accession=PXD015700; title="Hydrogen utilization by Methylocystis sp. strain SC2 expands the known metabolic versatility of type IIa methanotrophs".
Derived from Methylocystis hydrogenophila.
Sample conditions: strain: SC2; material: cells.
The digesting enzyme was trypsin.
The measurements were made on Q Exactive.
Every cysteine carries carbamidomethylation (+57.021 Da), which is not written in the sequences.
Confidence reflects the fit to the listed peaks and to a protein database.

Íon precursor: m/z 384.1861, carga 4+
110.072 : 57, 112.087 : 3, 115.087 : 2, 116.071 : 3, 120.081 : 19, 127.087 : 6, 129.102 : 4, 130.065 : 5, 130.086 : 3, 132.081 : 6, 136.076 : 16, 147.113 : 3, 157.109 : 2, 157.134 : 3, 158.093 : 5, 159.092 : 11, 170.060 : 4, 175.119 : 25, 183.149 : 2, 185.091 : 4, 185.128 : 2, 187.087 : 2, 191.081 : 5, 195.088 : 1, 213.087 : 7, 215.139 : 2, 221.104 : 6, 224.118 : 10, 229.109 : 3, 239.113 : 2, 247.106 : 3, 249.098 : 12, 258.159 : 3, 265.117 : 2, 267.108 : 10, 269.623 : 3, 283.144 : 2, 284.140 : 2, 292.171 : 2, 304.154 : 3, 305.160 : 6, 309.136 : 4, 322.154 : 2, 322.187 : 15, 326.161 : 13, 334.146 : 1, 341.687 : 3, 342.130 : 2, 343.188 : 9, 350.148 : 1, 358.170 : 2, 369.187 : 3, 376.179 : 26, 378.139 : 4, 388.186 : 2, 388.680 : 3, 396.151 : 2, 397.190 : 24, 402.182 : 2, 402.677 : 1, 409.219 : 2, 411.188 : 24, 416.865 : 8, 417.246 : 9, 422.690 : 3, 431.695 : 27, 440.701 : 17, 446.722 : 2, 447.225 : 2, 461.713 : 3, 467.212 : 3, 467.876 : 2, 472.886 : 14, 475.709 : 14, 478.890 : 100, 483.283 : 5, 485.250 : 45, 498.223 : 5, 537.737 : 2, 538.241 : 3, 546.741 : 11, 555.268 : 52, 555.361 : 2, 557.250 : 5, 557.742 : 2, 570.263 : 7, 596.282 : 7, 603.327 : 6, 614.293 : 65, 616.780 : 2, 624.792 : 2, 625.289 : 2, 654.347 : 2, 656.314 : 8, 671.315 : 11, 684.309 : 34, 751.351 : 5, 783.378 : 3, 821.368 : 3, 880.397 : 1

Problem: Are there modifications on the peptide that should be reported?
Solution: Negative.

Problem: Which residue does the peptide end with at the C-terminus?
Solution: R, arginine.

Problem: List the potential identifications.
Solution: VWRPDEHEYFR
Confidence in the match: very high

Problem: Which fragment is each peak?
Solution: 175.119 -> y1, 322.187 -> y2, 485.250 -> y3, 614.293 -> y4, 751.351 -> y5, 376.179 -> y5 2+, 880.397 -> y6, 440.701 -> y6 2+, 546.741 -> y8 2+, 624.792 -> y9 2+, 416.865 -> y9 3+, 478.890 -> y10 3+, 783.378 -> b6, 157.109 -> y1-H2O, 158.093 -> y1-NH3, 305.160 -> y2-NH3, 596.282 -> y4-H2O, 431.695 -> y6-H2O 2+, 537.737 -> y8-H2O 2+, 258.159 -> a2, 185.091 -> internal PD-CO, 213.087 -> internal PD, 239.113 -> internal EH-CO, 249.098 -> internal EH-H2O, 267.108 -> internal EH, 342.130 -> internal PDE, 343.188 -> internal WR, 369.187 -> internal RPD, 378.139 -> internal EHE-H2O, 396.151 -> internal EHE, 555.268 -> internal WRPD, 110.072 -> H immonium, 112.087 -> R-NH3 immonium, 120.081 -> F immonium, 136.076 -> Y immonium, 159.092 -> W immonium, 625.289 -> y9 2+ M+1

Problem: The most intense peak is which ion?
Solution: That's y10 3+ at m/z 478.890, in other words the last 10 residues (WRPDEHEYFR), charge 3+.

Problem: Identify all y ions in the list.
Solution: y1, y2, y3, y4, y5, y6, y8, y9 and y10.

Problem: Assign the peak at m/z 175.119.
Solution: m/z 175.119: y1, the last residue (R), charge 1+.